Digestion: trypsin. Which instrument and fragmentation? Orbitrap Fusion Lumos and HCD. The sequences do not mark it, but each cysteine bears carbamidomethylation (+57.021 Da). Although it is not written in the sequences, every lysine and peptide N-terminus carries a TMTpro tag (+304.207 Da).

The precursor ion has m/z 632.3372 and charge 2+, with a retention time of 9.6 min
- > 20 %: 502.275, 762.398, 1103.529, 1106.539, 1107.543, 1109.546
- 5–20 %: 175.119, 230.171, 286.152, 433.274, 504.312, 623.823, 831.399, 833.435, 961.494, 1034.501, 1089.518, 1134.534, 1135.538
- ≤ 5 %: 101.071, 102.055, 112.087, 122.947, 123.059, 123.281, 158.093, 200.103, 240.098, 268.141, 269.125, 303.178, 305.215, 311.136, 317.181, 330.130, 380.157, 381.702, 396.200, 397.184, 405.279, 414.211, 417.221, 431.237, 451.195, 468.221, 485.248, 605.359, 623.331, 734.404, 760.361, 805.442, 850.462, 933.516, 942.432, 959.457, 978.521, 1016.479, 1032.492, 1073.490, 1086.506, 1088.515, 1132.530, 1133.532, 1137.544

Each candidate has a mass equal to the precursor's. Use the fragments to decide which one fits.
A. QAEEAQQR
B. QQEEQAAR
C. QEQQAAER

Option A.

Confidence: 0.99
Annotation: 101.071 imm(Q) | 102.055 imm(E) | 112.087 imm(R-NH3) | 158.093 y1-NH3 | 175.119 y1 | 286.152 y2-NH3 | 303.178 y2 | 305.215 cleaved tag | 330.130 internal AEE | 405.279 a1 | 414.211 y3-NH3 | 431.237 y3 | 433.274 b1 | 485.248 y4-NH3 | 502.275 y4 | 504.312 b2 | 605.359 a3 | 623.331 prec-H2O++ | 623.823 prec-NH3++ | 734.404 a4 | 760.361 y6 | 762.398 b4 | 805.442 a5 | 831.399 y7 | 833.435 b5 | 961.494 b6